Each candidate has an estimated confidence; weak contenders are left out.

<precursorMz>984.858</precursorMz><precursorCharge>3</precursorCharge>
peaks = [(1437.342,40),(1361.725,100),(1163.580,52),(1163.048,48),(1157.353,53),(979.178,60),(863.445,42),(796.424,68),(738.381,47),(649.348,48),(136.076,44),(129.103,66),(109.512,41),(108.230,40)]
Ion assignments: y_5 (649.348) | y_7 (863.445) | y_14(2+) (796.424) | b_13 (1361.725) | p-17(3+) (979.178)
Plausible peptides:
1. AVDFGRVLTAMVTPFGKDLAVDFQQAR: tentative
Observed mass: 2951.552 Da

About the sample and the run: The sample comes from Desulfofundulus sp. TPOSR. Conditions of this sample: strain: TPOSR (DSM 110707); genome: GCF_011393055.1; material: cells; treatment: lactate (20 mM) as electron donor; time: mid-exponential phase. Protease used: trypsin. Run on Orbitrap Exploris 480, fragmented with HCD.